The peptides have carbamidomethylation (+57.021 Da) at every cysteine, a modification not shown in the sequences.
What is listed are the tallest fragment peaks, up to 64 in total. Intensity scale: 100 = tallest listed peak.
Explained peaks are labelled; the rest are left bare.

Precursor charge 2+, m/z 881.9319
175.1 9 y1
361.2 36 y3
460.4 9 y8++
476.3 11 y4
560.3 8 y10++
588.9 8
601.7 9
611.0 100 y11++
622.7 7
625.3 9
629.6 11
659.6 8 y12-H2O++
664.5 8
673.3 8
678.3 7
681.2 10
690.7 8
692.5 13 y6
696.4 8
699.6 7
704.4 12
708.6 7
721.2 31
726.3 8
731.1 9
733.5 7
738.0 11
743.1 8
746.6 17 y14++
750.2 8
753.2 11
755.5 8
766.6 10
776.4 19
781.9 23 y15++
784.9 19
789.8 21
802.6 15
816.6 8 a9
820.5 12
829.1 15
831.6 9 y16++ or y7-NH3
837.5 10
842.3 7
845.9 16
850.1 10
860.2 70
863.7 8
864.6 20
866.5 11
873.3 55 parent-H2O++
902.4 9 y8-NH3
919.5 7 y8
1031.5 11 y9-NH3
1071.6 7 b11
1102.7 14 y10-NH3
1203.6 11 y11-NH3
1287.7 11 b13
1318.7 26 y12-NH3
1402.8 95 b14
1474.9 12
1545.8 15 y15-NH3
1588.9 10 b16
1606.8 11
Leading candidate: TVAGVDTAEARSEDVSR
Assignment confidence: 0.99
Competing matches: n/a
PTMs: none
Calculated mass: 1761.8493 Da
Matched intensity: 51%
Cleavages seen: 9 of 16
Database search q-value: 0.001

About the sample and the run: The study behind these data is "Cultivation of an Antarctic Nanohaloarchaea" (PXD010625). Conditions of this sample: run type: fraction series; organism: Candidatus Nanohaloarchaeum antarcticus with Halorubrum lacusprofundi (enrichment co-culture); material: cells (whole cell protein extract); extract: SDS-PAGE gel slice, in-gel trypsin digest; fraction: gel slice 175-315 kDa. Digestion: trypsin. The instrument used was Orbitrap Fusion Lumos. Expect fragment mass errors of up to 0.5 m/z.